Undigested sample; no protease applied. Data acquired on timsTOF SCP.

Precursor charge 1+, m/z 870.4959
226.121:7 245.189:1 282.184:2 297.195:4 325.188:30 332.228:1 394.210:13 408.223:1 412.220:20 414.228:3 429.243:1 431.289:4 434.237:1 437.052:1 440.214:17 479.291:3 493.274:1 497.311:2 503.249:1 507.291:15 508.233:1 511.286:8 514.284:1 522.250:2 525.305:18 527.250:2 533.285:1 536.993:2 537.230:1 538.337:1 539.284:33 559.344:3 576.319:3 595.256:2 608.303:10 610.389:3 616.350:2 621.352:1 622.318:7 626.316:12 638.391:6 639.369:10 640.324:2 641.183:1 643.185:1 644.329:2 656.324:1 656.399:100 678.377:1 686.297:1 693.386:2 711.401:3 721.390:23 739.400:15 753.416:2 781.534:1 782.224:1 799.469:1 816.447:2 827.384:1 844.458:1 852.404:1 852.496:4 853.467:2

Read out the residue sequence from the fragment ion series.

Converting the precursor at m/z 870.4959 (1+) to neutral mass gives 869.489 Da.

y series, read from the C-terminus, beginning at water plus a proton (19.018):
y2 245.189: +226.171 = a mass that would fit L/I + L/I
y4 431.289: +186.100 = tentatively S + V, order unknown
y5 559.344: +128.055 = Q
y6 656.399: +97.055 = P
The whole peptide (MH+) lies 214.10 above the last y ion, matching tentatively D + V, order unknown

In the b series, reading runs from the N-terminus and begins at a proton (1.007):
b(n) 440.214: +439.207 = an unresolved gap
b(n) 539.284: +99.070 = V
b(n) 626.316: +87.032 = S
b(n) 739.400: +113.084 = L/I
Gap from the last b ion to MH+ - H2O: 113.09 = L/I

Reading, N- to C-terminus: <214.10>PQVSLL (unresolved stretches are given as masses). L is written for L/I.

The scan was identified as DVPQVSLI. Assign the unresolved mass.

DV accounts for the 214.10 gap (calc. 214.095).
The whole peptide comes to 869.486 Da, against 869.489 measured.

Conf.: 99%
Fragment ions: y6+ (656.399) | b5+ (539.284) | int(VPQ) (325.188) | b7-H2O+ (721.390) | a4+ (412.220) | int(PQVSL) (525.305) | b4+ (440.214) | b7+ (739.400) | b6+ (626.316) | b6-H2O+ (608.303) | y6-NH3+ (639.369) | a5+ (511.286) | int(PQ) (226.121) | y6-H2O+ (638.391) | precursor-H2O+ (852.496) | y4+ (431.289) | y5+ (559.344) | a7+ (711.401) | b5-NH3+ (522.250) | precursor-NH3+ (853.467) | y2+ (245.189)